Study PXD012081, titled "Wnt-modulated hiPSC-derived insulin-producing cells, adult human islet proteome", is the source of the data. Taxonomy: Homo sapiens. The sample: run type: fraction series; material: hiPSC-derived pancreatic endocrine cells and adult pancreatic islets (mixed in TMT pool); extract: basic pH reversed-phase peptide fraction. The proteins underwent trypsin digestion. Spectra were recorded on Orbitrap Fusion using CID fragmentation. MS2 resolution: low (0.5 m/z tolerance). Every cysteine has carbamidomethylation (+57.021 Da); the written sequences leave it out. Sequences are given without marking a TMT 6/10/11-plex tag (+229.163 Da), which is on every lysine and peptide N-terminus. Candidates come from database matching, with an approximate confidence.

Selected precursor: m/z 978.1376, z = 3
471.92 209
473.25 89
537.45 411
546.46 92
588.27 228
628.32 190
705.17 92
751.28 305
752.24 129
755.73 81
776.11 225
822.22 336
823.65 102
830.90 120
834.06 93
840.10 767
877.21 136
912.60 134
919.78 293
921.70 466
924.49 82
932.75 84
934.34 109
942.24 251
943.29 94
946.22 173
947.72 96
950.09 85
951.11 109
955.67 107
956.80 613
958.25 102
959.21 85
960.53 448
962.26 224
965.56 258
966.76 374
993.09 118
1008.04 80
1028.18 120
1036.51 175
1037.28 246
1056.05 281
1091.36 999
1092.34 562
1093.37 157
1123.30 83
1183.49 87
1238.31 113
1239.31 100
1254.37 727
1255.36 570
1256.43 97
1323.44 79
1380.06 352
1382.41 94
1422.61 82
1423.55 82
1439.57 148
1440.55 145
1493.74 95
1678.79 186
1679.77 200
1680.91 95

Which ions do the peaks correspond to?
473.25 is y4, 588.27 is y5, 705.17 is b5, 751.28 is y6, 752.24 is y6 iso1, 755.73 is y14^2, 776.11 is b6 or b14^2, 822.22 is y7, 830.90 is y16-H2O^2, 840.10 is y16^2, 877.21 is b7, 921.70 is y17^2, 1028.18 is y19^2, 1056.05 is b19^2, 1091.36 is b9 or b20^2, 1123.30 is y9, 1238.31 is y10, 1239.31 is y10 iso1, 1254.37 is b10, 1255.36 is b10 iso1, 1380.06 is b25^2, 1382.41 is y12, 1422.61 is b12, 1423.55 is b12 iso1, 1439.57 is y13, 1440.55 is y13 iso1, 1493.74 is b13

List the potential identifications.
* TYGPGATTIYPAAGGSDDWAYDQGIR (confidence 0.99)

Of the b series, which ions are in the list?
b5, b7, b10, b12, b13, b19 and b25.

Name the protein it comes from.
Carboxypeptidase B (CPB1, P15086), residues 347 to 372.

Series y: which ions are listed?
y4, y5, y6, y7, y9, y10, y12, y13, y14, y16, y17 and y19.

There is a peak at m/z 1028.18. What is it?
The ion at m/z 1028.18 is y19^2, corresponding to the last 19 residues (TIYPAAGGSDDWAYDQGIR), charge 2+.